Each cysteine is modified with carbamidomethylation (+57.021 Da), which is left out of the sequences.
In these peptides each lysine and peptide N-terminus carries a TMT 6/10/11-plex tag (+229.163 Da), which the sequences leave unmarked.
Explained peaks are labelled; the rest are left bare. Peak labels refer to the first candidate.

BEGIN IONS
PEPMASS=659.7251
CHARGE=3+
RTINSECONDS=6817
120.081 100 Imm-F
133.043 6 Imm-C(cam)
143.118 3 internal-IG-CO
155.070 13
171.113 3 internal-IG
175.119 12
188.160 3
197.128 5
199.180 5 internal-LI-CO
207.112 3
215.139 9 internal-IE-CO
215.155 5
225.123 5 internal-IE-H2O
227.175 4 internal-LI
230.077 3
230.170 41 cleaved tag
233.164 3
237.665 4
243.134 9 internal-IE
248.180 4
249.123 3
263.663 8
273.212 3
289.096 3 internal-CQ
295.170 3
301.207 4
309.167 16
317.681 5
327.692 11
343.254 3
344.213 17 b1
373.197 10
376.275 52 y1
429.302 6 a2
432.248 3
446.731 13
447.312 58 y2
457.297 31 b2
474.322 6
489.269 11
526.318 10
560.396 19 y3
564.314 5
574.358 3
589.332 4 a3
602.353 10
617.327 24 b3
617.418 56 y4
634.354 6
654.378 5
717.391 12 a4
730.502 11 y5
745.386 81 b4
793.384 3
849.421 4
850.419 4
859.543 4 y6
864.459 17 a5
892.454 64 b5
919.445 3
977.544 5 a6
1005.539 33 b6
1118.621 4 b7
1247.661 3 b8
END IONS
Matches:
1) NICQFLIEIGLAK (confident)
Modified residues: only the fixed ones; Theoretical neutral mass: 1976.1534 Da; Share of listed intensity explained: 77%; Cleavages seen: 12 of 12; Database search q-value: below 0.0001; From protein: Eukaryotic translation initiation factor 1 (Eif1, P48024); Taxon: Mus musculus; Precursor neutral mass: 1976.153 Da; Stretches of unproven order: none

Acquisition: The specimen is from Mus musculus. The sample: material: liver. Protease for the digest: trypsin. Note that the instrument was Q Exactive HF.